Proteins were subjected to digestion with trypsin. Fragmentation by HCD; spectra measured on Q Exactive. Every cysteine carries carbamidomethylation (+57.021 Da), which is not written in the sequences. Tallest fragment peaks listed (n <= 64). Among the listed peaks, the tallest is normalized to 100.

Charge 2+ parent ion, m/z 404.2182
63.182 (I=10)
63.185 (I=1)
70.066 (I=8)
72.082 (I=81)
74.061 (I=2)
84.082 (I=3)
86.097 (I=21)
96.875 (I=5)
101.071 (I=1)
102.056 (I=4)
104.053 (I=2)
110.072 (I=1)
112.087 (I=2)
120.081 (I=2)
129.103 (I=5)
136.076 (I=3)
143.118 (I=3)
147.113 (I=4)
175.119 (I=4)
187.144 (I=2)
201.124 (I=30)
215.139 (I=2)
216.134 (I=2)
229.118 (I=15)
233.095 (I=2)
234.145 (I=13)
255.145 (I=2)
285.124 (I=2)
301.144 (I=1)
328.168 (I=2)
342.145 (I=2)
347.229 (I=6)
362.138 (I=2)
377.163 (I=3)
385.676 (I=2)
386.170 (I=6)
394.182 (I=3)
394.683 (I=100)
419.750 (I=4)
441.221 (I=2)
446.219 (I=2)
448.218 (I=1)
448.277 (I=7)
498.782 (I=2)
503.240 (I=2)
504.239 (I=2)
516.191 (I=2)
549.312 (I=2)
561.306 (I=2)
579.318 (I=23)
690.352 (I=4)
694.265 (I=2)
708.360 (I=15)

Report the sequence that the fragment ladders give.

From precursor m/z 404.2182 and charge 2+, the neutral mass comes to 806.422 Da.

y series, reading in from the C-terminus, initial value water plus a proton (19.018):
y1 147.113: +128.095 = K
y2 234.145: +87.032 = S
y3 347.229: +113.084 = L/I
y4 448.277: +101.048 = T
y5 579.318: +131.041 = M
y6 708.360: +129.042 = E
From the final y ion to the full peptide (MH+): 99.07 = V

We match the spectrum to VEMTLSK, calculated mass 806.421 Da. These steps cannot tell L from I.

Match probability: 99%
Assigned peaks:
72.082	Imm-V
74.061	Imm-T
84.082	Imm-K-NH3
86.097	Imm-L/I
102.056	Imm-E
104.053	Imm-M
129.103	y(1)-H2O
147.113	y(1)
187.144	internal TL-CO
201.124	a(2)
215.139	internal TL
216.134	y(2)-H2O
229.118	b(2)
233.095	internal MT
234.145	y(2)
342.145	b(3)-H2O
347.229	y(3)
362.138	internal EMT
448.277	y(4)
561.306	y(5)-H2O
579.318	y(5)
690.352	y(6)-H2O
708.360	y(6)